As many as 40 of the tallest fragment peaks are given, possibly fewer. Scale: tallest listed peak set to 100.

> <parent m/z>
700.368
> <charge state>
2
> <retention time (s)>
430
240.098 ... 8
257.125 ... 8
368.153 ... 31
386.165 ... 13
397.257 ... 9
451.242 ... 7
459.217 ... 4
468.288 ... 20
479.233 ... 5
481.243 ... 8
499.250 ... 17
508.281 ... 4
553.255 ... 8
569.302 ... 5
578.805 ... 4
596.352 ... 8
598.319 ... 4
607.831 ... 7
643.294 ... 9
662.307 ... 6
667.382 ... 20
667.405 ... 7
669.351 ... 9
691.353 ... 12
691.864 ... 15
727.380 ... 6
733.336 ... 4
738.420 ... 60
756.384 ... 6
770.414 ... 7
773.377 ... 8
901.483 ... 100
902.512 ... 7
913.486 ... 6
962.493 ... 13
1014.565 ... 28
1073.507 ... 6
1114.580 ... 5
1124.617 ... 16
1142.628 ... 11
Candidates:
1. [+57.0215]-EAQLYAAQAHLK [possible]
2. E[+57.0215]AQLYAAQAHLK [unlikely]
Annotation, taking the likeliest candidate: b(2)-H2O = 240.098, b(3)-H2O = 368.153, b(3) = 386.165, y(3) = 397.257, y(8)++ = 451.242, y(4) = 468.288, b(4)-H2O = 481.243, b(4) = 499.250, y(5) = 596.352, b(5) = 662.307, y(6) = 667.382, precursor-H2O++ = 691.353, precursor-NH3++ = 691.864, b(6) = 733.336, y(7) = 738.420, y(8) = 901.483, y(9) = 1014.565, y(10) = 1142.628

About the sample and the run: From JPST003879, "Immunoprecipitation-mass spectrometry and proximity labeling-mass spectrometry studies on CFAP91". Taxonomy: Mus musculus. Sample conditions: method: nanoLC-MS/MS, timsTOF Pro. Protease used: trypsin.